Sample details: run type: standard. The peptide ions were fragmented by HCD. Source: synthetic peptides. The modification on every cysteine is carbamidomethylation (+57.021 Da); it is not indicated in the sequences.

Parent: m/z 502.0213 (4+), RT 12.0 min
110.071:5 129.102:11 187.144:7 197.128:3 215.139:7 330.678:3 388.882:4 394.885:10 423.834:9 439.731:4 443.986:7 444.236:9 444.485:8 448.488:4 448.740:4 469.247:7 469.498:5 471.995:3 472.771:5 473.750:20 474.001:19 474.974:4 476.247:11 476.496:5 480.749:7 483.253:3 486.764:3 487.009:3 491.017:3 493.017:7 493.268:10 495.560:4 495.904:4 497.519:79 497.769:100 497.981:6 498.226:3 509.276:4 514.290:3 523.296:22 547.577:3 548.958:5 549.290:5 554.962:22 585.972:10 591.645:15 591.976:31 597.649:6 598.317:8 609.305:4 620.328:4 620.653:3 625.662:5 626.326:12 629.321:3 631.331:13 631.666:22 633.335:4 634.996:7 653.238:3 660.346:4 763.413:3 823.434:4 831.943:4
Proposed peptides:
* LTQHETIHTGVKPQKCK (99%)
PTMs: only the fixed ones; Elemental formula: C86H145N27O26S; Precursor mass error: -0.7 ppm; Measured neutral mass: 2004.056 Da
Interpreted peaks:
m/z 110.071: immonium H
m/z 129.102: y1-H2O
m/z 187.144: a2
m/z 197.128: b2-H2O
m/z 215.139: b2
m/z 330.678: y5++
m/z 394.885: y10+++
m/z 448.488: y15++++
m/z 448.740: y15++++ isotope
m/z 472.771: y8++
m/z 473.750: y16++++
m/z 474.001: y16++++ isotope
m/z 480.749: b8++
m/z 497.519: precursor-H2O++++
m/z 497.769: precursor-NH3++++
m/z 509.276: y13+++
m/z 514.290: y9-H2O++
m/z 523.296: y9++
m/z 554.962: y14+++
m/z 597.649: y15+++
m/z 609.305: b5
m/z 620.328: b16+++
m/z 631.331: y16+++
m/z 631.666: y16+++ isotope
m/z 660.346: y5
m/z 763.413: y13++
m/z 823.434: b7
m/z 831.943: y14++